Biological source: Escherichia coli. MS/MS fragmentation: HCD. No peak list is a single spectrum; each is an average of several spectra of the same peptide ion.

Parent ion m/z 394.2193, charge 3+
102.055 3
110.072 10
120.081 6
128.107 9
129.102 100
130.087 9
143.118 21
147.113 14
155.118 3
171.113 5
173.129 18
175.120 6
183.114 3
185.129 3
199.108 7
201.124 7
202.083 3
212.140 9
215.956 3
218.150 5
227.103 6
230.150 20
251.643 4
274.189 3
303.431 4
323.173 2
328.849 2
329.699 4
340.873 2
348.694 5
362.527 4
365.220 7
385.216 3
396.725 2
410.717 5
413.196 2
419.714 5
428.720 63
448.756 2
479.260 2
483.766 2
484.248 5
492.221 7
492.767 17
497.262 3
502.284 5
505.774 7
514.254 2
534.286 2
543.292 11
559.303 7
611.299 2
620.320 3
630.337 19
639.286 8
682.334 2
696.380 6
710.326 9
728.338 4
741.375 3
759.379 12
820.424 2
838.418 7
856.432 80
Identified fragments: [(147.11, "y1 +K"), (696.38, "y6"), (348.69, "y6^2+"), (448.76, "y8^2+ +SL"), (505.77, "y9^2+ +N"), (171.11, "b2 +AV"), (129.10, "y1-18"), (130.09, "y1-17"), (396.73, "y7-17^2+"), (497.26, "y9-17^2+"), (143.12, "a2"), (110.07, "immonium H")]
Likeliest peptide: AVNSLHQQGVK
ID confidence: 90%
PTMs: none; Explained intensity: 30%; Cleavages seen: 4 of 10; Order not shown by the fragments: A1-V2, S4-L5, H6-V10